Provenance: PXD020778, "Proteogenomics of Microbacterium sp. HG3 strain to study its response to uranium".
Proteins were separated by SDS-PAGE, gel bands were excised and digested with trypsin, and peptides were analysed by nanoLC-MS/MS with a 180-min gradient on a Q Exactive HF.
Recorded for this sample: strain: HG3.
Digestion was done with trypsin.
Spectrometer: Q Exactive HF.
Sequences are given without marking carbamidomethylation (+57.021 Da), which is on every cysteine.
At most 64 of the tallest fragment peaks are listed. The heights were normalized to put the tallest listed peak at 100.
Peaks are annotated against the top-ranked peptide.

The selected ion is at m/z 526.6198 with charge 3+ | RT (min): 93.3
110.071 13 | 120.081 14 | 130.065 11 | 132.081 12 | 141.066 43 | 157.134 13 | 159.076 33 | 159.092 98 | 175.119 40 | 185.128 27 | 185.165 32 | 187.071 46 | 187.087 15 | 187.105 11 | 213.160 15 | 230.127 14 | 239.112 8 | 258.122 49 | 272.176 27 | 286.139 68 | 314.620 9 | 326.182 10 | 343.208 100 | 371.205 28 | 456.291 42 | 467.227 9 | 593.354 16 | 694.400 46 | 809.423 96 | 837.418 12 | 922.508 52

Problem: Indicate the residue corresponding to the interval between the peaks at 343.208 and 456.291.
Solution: The difference is 113.083, which corresponds to leucine or isoleucine (L/I), residue mass 113.084.

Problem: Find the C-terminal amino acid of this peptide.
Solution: R (arginine).

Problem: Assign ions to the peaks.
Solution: 110.071 immonium H, 157.134 LA-CO internal, 159.076 a2, 159.092 immonium W, 175.119 y1, 185.128 LA internal, 185.165 VL-CO internal, 187.071 b2, 213.160 VL internal, 230.127 AW-CO internal, 239.112 TH internal, 258.122 AW internal, 286.139 b3, 326.182 y3-NH3, 343.208 y3, 371.205 LAW internal, 456.291 y4, 467.227 LDTH internal, 593.354 y5, 694.400 y6, 809.423 y7, 922.508 y8

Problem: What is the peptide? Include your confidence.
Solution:
#1 ADVLAWLDTHIPAR: 0.99

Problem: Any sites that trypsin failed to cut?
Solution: None.

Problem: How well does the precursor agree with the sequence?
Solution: m/z calculated: 526.6193. Resulting error: +0.9 ppm.

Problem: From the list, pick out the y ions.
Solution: y1, y3, y4, y5, y6, y7 and y8.

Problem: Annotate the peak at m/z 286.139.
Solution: At m/z 286.139 the ion is b3, which denotes the first 3 residues (ADV), charge 1+.